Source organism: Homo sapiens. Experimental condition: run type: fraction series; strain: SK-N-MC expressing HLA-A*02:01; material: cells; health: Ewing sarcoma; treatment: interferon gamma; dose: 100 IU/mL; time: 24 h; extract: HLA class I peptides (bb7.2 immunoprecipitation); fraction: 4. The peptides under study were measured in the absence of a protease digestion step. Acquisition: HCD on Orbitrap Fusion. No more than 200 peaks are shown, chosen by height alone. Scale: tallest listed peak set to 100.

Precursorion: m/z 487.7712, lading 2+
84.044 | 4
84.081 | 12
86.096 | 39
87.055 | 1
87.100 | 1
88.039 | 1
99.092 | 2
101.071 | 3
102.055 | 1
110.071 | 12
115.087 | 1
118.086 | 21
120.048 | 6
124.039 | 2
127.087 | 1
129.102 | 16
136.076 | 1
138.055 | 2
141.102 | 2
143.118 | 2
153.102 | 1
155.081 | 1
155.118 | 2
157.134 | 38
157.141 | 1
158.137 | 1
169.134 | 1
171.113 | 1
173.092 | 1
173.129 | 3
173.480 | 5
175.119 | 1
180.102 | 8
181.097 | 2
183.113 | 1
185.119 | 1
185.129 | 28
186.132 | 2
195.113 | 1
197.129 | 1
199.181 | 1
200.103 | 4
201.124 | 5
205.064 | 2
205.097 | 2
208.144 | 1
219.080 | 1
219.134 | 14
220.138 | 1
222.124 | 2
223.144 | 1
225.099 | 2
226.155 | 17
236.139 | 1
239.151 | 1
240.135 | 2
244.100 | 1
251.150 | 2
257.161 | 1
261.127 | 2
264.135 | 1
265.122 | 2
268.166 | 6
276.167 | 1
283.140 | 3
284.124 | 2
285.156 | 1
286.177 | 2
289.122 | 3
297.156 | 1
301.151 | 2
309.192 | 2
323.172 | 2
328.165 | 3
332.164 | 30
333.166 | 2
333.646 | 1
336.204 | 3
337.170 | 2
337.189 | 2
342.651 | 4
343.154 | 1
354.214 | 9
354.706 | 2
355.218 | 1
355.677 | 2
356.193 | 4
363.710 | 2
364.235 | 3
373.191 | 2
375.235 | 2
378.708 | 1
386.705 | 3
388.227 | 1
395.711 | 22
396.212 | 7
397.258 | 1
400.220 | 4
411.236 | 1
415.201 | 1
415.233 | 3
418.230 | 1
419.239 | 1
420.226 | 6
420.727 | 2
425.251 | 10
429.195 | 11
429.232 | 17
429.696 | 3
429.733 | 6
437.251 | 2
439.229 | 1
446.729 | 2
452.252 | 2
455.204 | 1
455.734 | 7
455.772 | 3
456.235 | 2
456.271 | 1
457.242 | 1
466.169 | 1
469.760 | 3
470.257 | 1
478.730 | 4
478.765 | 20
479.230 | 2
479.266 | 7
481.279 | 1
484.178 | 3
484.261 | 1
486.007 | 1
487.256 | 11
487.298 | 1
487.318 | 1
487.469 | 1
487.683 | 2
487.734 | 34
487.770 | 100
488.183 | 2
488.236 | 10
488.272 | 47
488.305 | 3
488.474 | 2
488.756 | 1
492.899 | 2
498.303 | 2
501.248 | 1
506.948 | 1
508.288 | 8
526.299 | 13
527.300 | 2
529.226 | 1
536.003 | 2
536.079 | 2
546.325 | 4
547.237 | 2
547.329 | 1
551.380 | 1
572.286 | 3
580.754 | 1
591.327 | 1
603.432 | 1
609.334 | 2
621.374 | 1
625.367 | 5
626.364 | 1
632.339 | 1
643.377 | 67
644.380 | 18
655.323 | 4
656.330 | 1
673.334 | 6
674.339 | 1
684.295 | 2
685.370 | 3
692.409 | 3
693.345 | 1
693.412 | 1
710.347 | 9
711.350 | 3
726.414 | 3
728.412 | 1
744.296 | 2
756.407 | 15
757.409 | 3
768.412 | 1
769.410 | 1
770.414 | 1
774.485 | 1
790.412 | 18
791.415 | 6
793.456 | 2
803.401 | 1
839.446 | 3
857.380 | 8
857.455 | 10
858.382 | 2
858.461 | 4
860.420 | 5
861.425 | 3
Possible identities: {"ALM(ox)PKQATV": "99%"}
Mods: oxidation on M3; Calculated monoisotopic mass: 973.5267 Da; Precursor error: +1.2 ppm; Intensity explained: 66%; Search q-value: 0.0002; Protein match: HEAT repeat-containing protein 5B (HEATR5B, Q9P2D3); Protein's organism: Homo sapiens
Identified fragments: Q-NH3 immonium (84.044) | K-NH3 immonium (84.081) | L/I immonium (86.096) | L/I immonium M+1 (87.100) | Q immonium (101.071) | y1 (118.086) | int. AT-H2O (155.081) | a2 (157.134) | a2 M+1 (158.137) | int. AT (173.092) | b2 (185.129) | b2 M+1 (186.132) | int. QA (200.103) | y2-H2O (201.124) | y2 (219.134) | y2 M+1 (220.138) | int. PK (226.155) | int. KQ (257.161) | int. LM(ox) (261.127) | b3-CH4SO (268.166) | int. QAT-H2O (283.140) | int. QAT (301.151) | b3 (332.164) | b3 M+1 (333.166) | int. PKQ (354.214) | int. PKQ M+1 (355.218) | y7-CH4SO^2 (363.710) | int. M(ox)PK (373.191) | b7^2 (378.708) | y7-H2O^2 (386.705) | y7^2 (395.711) | y7^2 M+1 (396.212) | y4-H2O (400.220) | y4 (418.230) | b8-H2O^2 (420.226) | b8-H2O^2 M+1 (420.727) | int. PKQA (425.251) | b8^2 (429.232) | b8^2 M+1 (429.733) | y8^2 (452.252) | precursor-CH4SO^2 (455.772) | precursor-CH4SO^2 M+1 (456.271) | precursor-H2O^2 (478.765) | precursor-H2O^2 M+1 (479.266) | precursor^2 (487.770) | precursor^2 M+1 (488.272) | int. M(ox)PKQ (501.248) | int. PKQAT (526.299) | int. PKQAT M+1 (527.300) | y5 (546.325) | y5 M+1 (547.329) | b6-CH4SO (621.374) | y6-H2O (625.367) | y6 (643.377) | y6 M+1 (644.380) | b6 (685.370) | b7-CH4SO (692.409) | b7-CH4SO M+1 (693.412) | y7-CH4SO (726.414) | a7 (728.412) | b7 (756.407) | b7 M+1 (757.409) | y7 (790.412) | y7 M+1 (791.415) | b8-CH4SO (793.456) | b8-H2O (839.446) | b8 (857.455) | b8 M+1 (858.461)